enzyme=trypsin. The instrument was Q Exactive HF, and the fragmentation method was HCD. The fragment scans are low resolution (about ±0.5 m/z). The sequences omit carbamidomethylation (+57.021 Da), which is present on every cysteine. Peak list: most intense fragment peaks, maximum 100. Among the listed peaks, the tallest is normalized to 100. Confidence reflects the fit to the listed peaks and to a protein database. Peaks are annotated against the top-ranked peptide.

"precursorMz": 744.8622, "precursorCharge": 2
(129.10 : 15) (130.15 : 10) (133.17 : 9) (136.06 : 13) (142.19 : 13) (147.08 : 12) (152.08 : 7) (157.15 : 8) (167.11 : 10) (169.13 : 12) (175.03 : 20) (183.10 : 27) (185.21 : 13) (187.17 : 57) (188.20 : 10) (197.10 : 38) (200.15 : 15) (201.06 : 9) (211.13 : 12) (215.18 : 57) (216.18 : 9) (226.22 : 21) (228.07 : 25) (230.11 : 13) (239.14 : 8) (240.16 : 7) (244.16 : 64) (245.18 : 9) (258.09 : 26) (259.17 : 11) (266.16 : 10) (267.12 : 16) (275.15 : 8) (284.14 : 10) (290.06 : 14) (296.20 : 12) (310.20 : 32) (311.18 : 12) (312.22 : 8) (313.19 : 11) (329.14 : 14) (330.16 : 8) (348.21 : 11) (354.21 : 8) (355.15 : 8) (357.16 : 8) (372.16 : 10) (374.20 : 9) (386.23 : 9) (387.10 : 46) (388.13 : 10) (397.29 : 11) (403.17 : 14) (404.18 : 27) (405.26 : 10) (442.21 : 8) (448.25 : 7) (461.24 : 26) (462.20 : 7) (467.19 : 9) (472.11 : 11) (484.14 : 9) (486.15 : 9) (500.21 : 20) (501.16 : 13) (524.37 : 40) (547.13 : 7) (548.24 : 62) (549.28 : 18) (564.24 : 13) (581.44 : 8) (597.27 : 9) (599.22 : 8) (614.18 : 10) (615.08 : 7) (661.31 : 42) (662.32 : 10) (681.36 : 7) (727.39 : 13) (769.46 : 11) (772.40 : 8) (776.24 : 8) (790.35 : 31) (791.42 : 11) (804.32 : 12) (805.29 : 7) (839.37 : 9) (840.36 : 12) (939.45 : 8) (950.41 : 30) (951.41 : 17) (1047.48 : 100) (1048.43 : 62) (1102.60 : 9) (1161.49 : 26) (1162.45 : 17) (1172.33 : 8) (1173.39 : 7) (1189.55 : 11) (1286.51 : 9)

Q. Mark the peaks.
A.
147.08 → y1
244.16 → y2
404.18 → y3
461.24 → y4
548.24 → y5
661.31 → y6
790.35 → y7
950.41 → y8
1047.48 → y9
524.37 → y9^2
1161.49 → y10
581.44 → y10^2
215.18 → b2
442.21 → b4
129.10 → y1-H2O
772.40 → y7-H2O
197.10 → b2-H2O
310.20 → b3-H2O
681.36 → b6-H2O
187.17 → a2
405.26 → y3+i
462.20 → y4+i
549.28 → y5+i
662.32 → y6+i
791.42 → y7+i
951.41 → y8+i
1048.43 → y9+i
1162.45 → y10+i

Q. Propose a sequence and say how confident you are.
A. LTINPCEISGCPK (confidence 0.99)

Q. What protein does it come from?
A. Proteasome activator complex subunit 4 (PSME4, Q14997), residues 1222 to 1234.